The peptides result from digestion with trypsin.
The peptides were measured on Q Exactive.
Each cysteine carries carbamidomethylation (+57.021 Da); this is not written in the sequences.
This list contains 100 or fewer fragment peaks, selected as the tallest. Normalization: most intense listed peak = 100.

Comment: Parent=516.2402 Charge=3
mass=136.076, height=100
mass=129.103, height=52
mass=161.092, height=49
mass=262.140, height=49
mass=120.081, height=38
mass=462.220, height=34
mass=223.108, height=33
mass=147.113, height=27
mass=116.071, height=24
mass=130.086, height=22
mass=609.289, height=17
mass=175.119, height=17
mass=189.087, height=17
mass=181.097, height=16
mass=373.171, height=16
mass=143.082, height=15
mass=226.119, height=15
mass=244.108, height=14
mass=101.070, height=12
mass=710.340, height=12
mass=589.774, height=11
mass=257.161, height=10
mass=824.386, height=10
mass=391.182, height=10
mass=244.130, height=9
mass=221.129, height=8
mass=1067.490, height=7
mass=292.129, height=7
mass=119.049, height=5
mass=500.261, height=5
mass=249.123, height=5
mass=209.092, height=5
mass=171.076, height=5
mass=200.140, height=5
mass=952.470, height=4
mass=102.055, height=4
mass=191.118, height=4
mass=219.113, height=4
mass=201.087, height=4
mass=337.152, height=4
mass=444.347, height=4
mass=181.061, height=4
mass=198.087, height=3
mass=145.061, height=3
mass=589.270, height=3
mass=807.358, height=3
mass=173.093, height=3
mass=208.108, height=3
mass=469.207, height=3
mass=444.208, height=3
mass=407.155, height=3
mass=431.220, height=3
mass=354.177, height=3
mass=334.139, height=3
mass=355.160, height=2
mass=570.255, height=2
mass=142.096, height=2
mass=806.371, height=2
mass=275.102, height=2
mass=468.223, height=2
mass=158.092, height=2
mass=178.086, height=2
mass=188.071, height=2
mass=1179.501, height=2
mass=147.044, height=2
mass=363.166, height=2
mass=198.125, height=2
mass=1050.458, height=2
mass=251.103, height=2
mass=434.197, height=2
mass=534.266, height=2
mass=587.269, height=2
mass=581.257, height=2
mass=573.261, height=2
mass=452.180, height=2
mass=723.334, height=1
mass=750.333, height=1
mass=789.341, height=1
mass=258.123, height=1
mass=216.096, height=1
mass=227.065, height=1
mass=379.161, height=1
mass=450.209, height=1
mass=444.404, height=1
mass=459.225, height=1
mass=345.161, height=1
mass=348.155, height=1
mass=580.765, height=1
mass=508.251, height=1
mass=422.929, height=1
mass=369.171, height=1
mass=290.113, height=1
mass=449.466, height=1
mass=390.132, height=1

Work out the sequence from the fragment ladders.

Precursor: m/z 516.2402; charge: 3+; neutral mass: 1545.699 Da.

y ladder (C-terminus first), start = water + proton (19.018):
y1 147.113: +128.095 = K
y2 262.140: +115.027 = D
y3 391.182: +129.042 = E
y4 462.220: +71.038 = A
y5 609.289: +147.069 = F
y6 710.340: +101.051 = T
y7 824.386: +114.046 = N
y8 952.470: +128.084 = K
y9 1067.490: +115.020 = D
Final y -> MH+: 479.22 = an unread stretch

Reading from the N-terminal end, the b series starts at a proton (1.007):
b2 189.087: +188.080 = tentatively G + M, or S + T, order unknown
b? 723.334: +534.247 = an unread stretch

From b 189.087, y 1067.490 and the neutral mass: 291.14 = tentatively Q + Y, order unknown

Result: {188.080}{291.14}DKNTFAEDK, incomplete where a mass is shown.

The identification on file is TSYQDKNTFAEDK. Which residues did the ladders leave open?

188.080: TS, 188.080 by calculation
291.14: YQ, 291.122 by calculation
Its calculated mass is 1545.695 Da, and the precursor gives 1545.699.

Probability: 99%
Ions assigned: immonium Q at 101.070, immonium E at 102.055, immonium F at 120.081, y1-H2O at 129.103, y1-NH3 at 130.086, immonium Y at 136.076, y1 at 147.113, a2 at 161.092, b2-H2O at 171.076, internal-AE-CO at 173.093, b2 at 189.087, internal-FA-CO at 191.118, internal-AE at 201.087, internal-FA at 219.113, internal-TF-CO at 221.129, internal-SY-CO at 223.108, y2-H2O at 244.130, internal-TF at 249.123, internal-SY at 251.103, y2 at 262.140, internal-YQ at 292.129, b3-H2O at 334.139, internal-FAE at 348.155, internal-NTF at 363.166, y3-H2O at 373.171, internal-SYQ at 379.161, y3 at 391.182, internal-YQD at 407.155, y4-H2O at 444.208, y4 at 462.220, y8-NH3^2 at 468.223, b10-NH3^2 at 570.255, y10-NH3^2 at 589.774, y5 at 609.289, y6 at 710.340, b6 at 723.334, y7-H2O at 806.371, y7-NH3 at 807.358, y7 at 824.386, y8 at 952.470, y9 at 1067.490